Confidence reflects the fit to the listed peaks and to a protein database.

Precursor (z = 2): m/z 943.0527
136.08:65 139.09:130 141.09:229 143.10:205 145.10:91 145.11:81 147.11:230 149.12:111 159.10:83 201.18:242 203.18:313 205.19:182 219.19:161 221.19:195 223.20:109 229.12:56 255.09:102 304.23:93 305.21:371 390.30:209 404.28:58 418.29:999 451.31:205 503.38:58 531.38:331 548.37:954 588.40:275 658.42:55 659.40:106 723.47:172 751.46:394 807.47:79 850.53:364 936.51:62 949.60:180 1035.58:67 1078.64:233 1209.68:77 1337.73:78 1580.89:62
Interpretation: [+304.2054]-ILGYVVEMQPK[+304.2054] 0.99
Monoisotopic mass: 1884.1004 Da | Precursor mass error: -5.1 ppm | Bond coverage: 10 of 10 | Measured neutral mass: 1884.091 Da
Annotation: 418.29 -> b1 | 548.37 -> y2 | 751.46 -> b4 | 850.53 -> b5 | 531.38 -> b2 | 588.40 -> b3 | 1078.64 -> b7 | 390.30 -> a1 | 451.31 -> y1 | 949.60 -> b6 | 723.47 -> a4 | 659.40 -> y3-NH3 | 807.47 -> y4 | 1337.73 -> b9 | 1209.68 -> b8 | 1035.58 -> y6 | 136.08 -> immonium Y | 936.51 -> y5 | 503.38 -> a2 | 229.12 -> VE internal | 658.42 -> y3-H2O

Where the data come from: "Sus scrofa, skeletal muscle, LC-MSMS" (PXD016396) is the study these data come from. Organism of origin: Sus scrofa domesticus. The sample: run type: fraction series; strain: Duroc x Landrace x Large White crossbred; material: longissimus dorsi skeletal muscle; multiplexed diets: control (1.31% lysine), lysine deficiency (0.83% lysine), lysine rescue, pooled reference; fraction: 8. Cleaved with trypsin. Fragment spectra were generated by HCD and measured on Orbitrap Fusion.